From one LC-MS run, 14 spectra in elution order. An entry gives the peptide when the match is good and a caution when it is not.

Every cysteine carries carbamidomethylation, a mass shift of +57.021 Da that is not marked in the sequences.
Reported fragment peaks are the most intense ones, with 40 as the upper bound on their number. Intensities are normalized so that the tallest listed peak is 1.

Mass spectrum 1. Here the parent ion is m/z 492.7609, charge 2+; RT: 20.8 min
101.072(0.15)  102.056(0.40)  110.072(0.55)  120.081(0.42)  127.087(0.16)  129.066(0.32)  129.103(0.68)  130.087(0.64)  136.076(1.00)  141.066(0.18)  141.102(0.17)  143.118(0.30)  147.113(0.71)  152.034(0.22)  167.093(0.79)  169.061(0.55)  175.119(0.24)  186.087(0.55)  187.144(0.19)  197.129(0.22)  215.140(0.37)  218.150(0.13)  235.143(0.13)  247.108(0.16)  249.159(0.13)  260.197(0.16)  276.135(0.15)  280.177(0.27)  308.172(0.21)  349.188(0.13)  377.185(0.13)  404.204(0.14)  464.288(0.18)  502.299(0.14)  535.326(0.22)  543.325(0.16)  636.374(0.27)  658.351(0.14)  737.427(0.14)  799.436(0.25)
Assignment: GQYTAGFIK (prob. 0.98)
Calculated monoisotopic mass: 983.5076 Da; Bonds covered: 6 of 8; Precursor neutral mass: 983.507 Da
Peak identities: imm(Q) 101.07, imm(F) 120.08, internal-AG 129.07, y1-18 129.10, y1-17 130.09, imm(Y) 136.08, y1 147.11, b2-17 169.06, b2 186.09, y2 260.20, internal-AGF 276.14, internal-TAGF 377.19, y4 464.29, y5 535.33, y6 636.37, y7 799.44

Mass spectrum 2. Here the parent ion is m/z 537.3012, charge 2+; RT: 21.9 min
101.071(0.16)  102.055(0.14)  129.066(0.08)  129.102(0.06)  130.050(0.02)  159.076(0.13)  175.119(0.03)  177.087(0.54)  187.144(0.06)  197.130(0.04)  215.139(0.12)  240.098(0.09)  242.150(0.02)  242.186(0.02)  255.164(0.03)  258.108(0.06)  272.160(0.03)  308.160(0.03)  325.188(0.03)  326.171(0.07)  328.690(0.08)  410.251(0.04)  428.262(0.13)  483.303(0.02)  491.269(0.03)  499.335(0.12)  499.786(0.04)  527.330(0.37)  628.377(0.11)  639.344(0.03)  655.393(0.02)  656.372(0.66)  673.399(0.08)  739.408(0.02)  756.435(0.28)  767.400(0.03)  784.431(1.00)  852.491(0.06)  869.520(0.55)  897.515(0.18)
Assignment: RGLTVEQITG (prob. 0.95)
Calculated monoisotopic mass: 1072.5877 Da; Bonds covered: 6 of 9; Precursor neutral mass: 1072.588 Da
Peak identities: imm(Q) 101.07, imm(E) 102.06, y2-18 159.08, y2 177.09, internal-LT-28 187.14, internal-LT-18 197.13, internal-LT 215.14, internal-EQ-18 240.10, internal-QI 242.15, b5-18^2 255.16, internal-EQ 258.11, y3-18 272.16, b6^2 328.69, b4-18 410.25, b4 428.26, b9-17^2 491.27, a5 499.34, b9^2 499.79, b5 527.33, a6 628.38, b6-17 639.34, b6 656.37, a7 756.44, b7-17 767.40, b7 784.43, a8 869.52, b8 897.52

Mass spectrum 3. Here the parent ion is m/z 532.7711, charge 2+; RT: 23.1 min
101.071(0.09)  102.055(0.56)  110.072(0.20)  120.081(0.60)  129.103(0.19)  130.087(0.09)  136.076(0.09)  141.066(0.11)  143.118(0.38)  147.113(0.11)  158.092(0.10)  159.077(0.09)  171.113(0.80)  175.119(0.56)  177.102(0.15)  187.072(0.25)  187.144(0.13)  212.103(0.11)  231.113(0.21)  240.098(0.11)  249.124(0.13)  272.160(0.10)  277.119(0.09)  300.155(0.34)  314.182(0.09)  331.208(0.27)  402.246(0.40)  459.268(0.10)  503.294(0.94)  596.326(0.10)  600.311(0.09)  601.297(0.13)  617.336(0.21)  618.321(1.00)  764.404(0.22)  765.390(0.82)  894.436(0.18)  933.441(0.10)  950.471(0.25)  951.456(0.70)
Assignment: LGFDESQIR (prob. 0.45); else LGFEDSQIR (prob. 0.25)
Precursor neutral mass: 1063.528 Da
Peak identities for the first candidate: imm(Q) 101.07, imm(E) 102.06, imm(F) 120.08, a2 143.12, y1-17 158.09, b2 171.11, y1 175.12, y4 503.29, y7 894.44, y8-18 933.44, y8 951.46

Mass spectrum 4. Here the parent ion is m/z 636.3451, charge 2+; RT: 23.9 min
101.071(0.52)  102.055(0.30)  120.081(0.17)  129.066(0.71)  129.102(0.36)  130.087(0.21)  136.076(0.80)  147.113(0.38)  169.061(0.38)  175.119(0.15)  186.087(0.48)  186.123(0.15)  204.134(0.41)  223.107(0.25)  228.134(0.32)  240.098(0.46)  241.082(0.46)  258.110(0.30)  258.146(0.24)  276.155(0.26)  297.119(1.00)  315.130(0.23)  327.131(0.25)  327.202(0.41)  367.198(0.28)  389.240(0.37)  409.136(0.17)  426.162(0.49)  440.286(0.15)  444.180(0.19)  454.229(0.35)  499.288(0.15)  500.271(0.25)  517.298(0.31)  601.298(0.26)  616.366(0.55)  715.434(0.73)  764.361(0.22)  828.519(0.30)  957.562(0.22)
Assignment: EGQEIVVQIEK (prob. 0.99)
Calculated monoisotopic mass: 1270.6769 Da; Bonds covered: 8 of 10; Precursor neutral mass: 1270.676 Da
Peak identities: imm(Q) 101.07, a1 102.06, y1-18 129.10, y1-17 130.09, y1 147.11, b2-18 169.06, internal-GQ 186.09, internal-VQ 228.13, internal-QE-18 240.10, internal-QE 258.11, y2-18 258.15, y2 276.16, b3-18 297.12, b3 315.13, internal-VVQ 327.20, y3 389.24, b4-18 426.16, internal-IVVQ 440.29, y4-18 499.29, y4-17 500.27, y4 517.30, y5 616.37, y6 715.43, y7 828.52, y8 957.56

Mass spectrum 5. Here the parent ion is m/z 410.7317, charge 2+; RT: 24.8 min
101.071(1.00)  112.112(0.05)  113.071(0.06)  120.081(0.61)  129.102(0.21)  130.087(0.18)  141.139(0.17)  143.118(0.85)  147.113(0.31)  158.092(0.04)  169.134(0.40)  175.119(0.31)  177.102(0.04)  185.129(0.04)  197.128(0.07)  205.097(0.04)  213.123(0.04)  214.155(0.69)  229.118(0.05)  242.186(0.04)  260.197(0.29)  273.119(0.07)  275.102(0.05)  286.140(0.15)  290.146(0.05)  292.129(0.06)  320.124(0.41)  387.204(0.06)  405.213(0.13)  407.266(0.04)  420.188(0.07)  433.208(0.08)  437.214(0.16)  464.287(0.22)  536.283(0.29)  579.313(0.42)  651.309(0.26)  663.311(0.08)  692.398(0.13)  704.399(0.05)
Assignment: IDGQFIK (prob. 0.60); else AGDIGLFK (prob. 0.20)
Precursor neutral mass: 819.449 Da
Peak identities for the first candidate: imm(Q) 101.07, imm(F) 120.08, y1-18 129.10, y1-17 130.09, y1 147.11, b2 229.12, y2-18 242.19, y2 260.20, b3 286.14, y3 407.27

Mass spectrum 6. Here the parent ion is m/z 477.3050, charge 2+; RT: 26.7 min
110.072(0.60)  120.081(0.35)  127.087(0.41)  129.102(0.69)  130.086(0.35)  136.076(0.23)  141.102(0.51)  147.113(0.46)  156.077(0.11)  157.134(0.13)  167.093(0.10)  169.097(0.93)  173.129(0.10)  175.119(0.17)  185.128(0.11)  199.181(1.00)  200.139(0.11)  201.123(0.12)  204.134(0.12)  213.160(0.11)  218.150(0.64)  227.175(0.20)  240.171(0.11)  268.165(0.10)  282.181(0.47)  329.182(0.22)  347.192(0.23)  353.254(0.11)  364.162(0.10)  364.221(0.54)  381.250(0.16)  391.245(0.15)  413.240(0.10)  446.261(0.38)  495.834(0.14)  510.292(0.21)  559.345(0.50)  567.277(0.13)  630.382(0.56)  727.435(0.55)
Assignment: LLPAIVEAK (prob. 0.99)
Calculated monoisotopic mass: 952.5957 Da; Bonds covered: 7 of 8; Precursor neutral mass: 952.595 Da
Peak identities: y1-18 129.10, y1-17 130.09, internal-PA-28 141.10, y1 147.11, internal-AI-28 157.13, internal-PA 169.10, internal-AI 185.13, a2 199.18, y2-18 200.14, y2-17 201.12, internal-IV 213.16, y2 218.15, b2 227.18, internal-LPA 282.18, y3-18 329.18, y3 347.19, y7^2 364.22, internal-PAIV 381.25, internal-AIVE 413.24, y4 446.26, internal-PAIVE 510.29, y5 559.35, y6 630.38, y7 727.44

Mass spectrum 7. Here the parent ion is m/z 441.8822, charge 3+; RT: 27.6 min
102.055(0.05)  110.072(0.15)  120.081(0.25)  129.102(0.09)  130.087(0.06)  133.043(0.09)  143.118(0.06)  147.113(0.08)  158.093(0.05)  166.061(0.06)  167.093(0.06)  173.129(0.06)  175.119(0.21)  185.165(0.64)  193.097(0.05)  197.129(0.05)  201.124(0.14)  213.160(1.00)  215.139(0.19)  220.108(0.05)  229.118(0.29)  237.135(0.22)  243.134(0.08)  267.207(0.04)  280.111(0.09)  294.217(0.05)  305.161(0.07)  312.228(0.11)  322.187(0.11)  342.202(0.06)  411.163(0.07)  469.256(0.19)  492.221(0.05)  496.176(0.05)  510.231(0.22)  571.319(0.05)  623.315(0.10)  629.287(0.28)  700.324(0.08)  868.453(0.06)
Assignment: unassigned
Precursor neutral mass: 1322.625 Da

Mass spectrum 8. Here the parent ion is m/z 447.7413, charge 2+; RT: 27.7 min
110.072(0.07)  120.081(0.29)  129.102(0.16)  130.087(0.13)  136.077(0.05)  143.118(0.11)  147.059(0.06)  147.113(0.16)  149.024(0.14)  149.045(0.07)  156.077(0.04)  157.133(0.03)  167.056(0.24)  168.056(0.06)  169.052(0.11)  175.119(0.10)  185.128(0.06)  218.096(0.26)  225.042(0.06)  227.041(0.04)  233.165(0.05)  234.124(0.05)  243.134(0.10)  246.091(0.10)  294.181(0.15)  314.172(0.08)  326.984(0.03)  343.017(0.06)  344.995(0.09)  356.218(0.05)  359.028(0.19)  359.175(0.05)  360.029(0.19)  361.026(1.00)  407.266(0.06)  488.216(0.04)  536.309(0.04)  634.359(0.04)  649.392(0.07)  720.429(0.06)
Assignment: MNLEIFK (prob. 0.85)
Calculated monoisotopic mass: 893.4681 Da; Bonds covered: 5 of 6; Precursor neutral mass: 893.468 Da
Peak identities: imm(F) 120.08, y1-18 129.10, y1-17 130.09, y1 147.11, a2 218.10, b2 246.09, y2 294.18, internal-LEI 356.22, b3 359.18, y3 407.27, b4 488.22, y4 536.31, y5 649.39

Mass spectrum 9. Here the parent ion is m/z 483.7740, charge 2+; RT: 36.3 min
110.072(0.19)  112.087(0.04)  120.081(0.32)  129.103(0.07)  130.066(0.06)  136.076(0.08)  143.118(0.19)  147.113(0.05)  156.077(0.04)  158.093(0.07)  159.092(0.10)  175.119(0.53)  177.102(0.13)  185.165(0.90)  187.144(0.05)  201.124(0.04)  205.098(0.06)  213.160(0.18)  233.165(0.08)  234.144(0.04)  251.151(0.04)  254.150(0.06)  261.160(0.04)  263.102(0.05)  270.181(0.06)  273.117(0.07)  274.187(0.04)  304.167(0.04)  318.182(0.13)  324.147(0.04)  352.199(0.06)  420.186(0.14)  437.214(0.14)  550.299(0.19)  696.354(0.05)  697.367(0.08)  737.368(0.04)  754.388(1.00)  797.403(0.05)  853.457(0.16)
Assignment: LVGFIFDR (prob. 0.95)
Calculated monoisotopic mass: 965.5335 Da; Bonds covered: 6 of 7; Precursor neutral mass: 965.533 Da
Peak identities: imm(R-17) 112.09, imm(F) 120.08, y1-17 158.09, y1 175.12, internal-GF-28 177.10, a2 185.17, internal-GF 205.10, b2 213.16, internal-FI-28 233.17, internal-FI 261.16, internal-FD 263.10, b3 270.18, y2-17 273.12, internal-VGF 304.17, internal-GFI 318.18, y3-17 420.19, y3 437.21, y4 550.30, y5 697.37, y6-17 737.37, y6 754.39, y7 853.46

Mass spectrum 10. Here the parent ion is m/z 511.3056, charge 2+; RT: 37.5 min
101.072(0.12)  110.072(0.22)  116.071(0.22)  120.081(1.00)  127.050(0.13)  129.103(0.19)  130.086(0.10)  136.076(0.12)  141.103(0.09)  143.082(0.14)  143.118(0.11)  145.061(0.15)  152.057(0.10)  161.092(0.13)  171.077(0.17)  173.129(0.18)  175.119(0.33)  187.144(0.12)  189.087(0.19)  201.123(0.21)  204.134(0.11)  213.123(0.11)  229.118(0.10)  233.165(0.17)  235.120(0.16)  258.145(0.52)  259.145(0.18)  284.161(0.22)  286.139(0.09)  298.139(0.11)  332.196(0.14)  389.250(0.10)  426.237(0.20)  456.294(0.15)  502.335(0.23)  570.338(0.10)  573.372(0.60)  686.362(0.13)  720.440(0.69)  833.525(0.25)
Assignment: STLFALITR (prob. 0.95)
Calculated monoisotopic mass: 1020.5968 Da; Bonds covered: 6 of 8; Precursor neutral mass: 1020.597 Da
Peak identities: imm(F) 120.08, a2 161.09, b2-18 171.08, y1 175.12, b2 189.09, b3-18 284.16, internal-LFA 332.20, y3 389.25, y4 502.34, y5 573.37, y6 720.44, y7 833.53

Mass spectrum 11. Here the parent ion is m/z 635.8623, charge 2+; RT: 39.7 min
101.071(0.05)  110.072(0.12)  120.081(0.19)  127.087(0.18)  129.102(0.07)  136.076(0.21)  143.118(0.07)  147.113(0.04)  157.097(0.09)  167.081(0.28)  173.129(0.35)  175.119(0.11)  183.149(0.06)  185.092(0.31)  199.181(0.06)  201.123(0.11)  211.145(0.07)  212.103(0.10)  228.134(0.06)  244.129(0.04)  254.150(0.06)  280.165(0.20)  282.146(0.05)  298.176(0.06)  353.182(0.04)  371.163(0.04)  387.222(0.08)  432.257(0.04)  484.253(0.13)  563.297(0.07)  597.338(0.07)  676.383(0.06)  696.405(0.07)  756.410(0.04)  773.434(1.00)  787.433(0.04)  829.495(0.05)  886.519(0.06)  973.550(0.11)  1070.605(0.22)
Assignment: SIPSIPLMSGLR (prob. 0.99)
Calculated monoisotopic mass: 1269.7115 Da; Bonds covered: 8 of 11; Precursor neutral mass: 1269.710 Da
Peak identities: internal-PS-28 157.10, internal-PS-18 167.08, a2 173.13, y1 175.12, internal-IP-28 183.15, internal-PS 185.09, b2 201.12, internal-IP 211.15, b3-18 280.17, b3 298.18, y7^2 387.22, y4 432.26, y5 563.30, y6 676.38, y7-17 756.41, y7 773.43, y8 886.52, y9 973.55, y10 1070.61

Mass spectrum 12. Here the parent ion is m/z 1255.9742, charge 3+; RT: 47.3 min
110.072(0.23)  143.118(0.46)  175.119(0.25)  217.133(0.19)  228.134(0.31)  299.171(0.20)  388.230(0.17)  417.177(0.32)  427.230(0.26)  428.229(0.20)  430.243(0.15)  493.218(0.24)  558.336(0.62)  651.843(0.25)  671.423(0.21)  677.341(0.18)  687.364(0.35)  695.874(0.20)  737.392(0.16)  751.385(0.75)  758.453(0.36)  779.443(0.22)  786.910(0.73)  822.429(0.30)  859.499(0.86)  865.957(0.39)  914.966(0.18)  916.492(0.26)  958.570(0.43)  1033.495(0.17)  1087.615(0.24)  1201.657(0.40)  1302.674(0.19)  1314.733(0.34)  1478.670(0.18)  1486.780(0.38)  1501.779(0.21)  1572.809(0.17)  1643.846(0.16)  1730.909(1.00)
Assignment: unknown
Precursor neutral mass: 3764.901 Da

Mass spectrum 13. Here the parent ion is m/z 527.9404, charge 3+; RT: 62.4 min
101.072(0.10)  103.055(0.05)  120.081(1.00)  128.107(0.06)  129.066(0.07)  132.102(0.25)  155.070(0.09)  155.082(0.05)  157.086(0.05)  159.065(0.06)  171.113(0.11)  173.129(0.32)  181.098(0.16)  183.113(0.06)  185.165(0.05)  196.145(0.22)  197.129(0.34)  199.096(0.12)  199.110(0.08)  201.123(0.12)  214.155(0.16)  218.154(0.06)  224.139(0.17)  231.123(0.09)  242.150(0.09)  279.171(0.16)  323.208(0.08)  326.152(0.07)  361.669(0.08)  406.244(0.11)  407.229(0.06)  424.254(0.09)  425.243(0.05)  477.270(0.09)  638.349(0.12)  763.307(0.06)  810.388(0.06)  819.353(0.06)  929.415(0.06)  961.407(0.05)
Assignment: unidentified
Precursor neutral mass: 1580.799 Da

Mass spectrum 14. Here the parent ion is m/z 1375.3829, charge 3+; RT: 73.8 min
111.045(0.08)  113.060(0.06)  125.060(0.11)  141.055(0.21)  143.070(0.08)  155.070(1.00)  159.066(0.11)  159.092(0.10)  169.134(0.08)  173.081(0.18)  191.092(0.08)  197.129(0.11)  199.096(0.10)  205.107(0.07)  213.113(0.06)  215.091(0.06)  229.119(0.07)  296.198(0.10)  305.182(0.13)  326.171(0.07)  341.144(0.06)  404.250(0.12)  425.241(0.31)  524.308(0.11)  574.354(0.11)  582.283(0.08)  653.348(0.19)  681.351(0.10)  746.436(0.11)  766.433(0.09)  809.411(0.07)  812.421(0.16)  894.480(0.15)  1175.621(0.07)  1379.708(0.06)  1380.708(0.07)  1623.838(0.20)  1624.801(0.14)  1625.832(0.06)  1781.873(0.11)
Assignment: DLPVVEIGAPDQLQVGEWVLAIGTPFGFDQSVTAGIVSAK (prob. 0.90)
Calculated monoisotopic mass: 4123.1518 Da; Bonds covered: 14 of 39; Precursor neutral mass: 4123.127 Da
Peak identities: imm(W) 159.09, internal-PV-28 169.13, internal-PV 197.13, b2 229.12, internal-PVV 296.20, y3 305.18, b3 326.17, internal-PDQ 341.14, y4 404.25, b4 425.24, b5 524.31, y6 574.35, internal-PDQLQ 582.28, b6 653.35, y14-18^2 681.35, y8 746.44, b7 766.43, y16^2 812.42, b9 894.48, y12 1175.62, y14 1379.71, y27-17^2 1380.71, y16 1623.84

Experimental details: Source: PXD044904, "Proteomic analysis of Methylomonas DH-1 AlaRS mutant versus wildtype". Source organism: Methylomonas sp. Cell lysate proteins (100 µg) in TEAB reduced with DTT, alkylated with IAA, trypsin-digested, desalted on Oasis HLB; nanoLC on PepMap C18 50 cm, 130 min gradient; Q Exactive Plus positive mode, data-dependent top 12. Sample conditions: strain: DH-1; material: cells; medium: nitrate mineral salts medium with 20% methane. Digested with trypsin. Recorded with HCD fragmentation (instrument: Q Exactive Plus).